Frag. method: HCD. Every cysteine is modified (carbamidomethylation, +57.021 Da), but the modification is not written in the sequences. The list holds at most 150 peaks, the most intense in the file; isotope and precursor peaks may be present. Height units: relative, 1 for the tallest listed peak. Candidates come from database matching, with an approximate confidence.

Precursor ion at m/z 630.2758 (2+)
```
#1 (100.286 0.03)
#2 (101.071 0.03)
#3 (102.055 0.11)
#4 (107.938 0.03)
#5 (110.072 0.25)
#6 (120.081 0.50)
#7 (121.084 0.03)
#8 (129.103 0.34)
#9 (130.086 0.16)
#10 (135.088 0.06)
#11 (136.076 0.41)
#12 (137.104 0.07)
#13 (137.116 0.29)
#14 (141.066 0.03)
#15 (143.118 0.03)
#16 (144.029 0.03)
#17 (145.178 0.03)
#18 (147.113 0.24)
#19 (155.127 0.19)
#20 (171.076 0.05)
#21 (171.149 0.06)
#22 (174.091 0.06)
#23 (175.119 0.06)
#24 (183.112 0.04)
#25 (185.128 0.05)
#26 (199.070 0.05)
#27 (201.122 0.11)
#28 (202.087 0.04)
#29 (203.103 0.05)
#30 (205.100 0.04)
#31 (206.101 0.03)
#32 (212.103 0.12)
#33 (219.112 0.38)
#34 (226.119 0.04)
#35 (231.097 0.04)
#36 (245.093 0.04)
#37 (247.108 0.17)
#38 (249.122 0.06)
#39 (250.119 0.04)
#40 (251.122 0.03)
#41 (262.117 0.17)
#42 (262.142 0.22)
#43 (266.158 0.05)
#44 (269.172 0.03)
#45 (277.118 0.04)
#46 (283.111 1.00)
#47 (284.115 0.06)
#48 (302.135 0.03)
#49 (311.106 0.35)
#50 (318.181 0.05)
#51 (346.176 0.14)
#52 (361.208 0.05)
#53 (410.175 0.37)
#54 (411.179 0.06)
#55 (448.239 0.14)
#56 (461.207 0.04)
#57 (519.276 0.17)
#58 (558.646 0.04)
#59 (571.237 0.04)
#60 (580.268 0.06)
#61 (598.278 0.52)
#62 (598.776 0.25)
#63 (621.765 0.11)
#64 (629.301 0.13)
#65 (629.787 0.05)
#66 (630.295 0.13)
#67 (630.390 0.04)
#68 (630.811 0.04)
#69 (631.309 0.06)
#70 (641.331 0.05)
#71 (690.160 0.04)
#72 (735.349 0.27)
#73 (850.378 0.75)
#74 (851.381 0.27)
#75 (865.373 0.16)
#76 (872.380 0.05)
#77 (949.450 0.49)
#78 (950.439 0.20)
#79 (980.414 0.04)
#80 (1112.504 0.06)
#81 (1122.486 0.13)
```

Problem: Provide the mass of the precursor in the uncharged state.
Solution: The m/z less the proton mass (1.00728), all multiplied by 2, is 1258.537 Da.

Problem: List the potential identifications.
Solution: M(+15.99)YVDSEASVDK - confident, 99%

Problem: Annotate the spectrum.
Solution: immonium E (102.055), y(1)-18 (129.103), y(1)-17 (130.086), immonium Y (136.076), y(1) (147.113), b(2)-64 (247.108), y(2) (262.142), a(2) (283.111), a(2) iso1 (284.115), int(VDS) (302.135), b(2) (311.106), b(3)-64 (346.176), y(3) (361.208), b(3) (410.175), b(3) iso1 (411.179), y(4) (448.239), y(5) (519.276), p-64(2+) (598.278), p-64(2+) iso1 (598.776), p-17(2+) (621.765), y(7) (735.349), y(8) (850.378), y(8) iso1 (851.381), y(9) (949.450), y(10) (1112.504)

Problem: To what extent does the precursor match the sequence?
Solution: The calculated value is m/z 630.2766, and the resulting error is -1.3 ppm.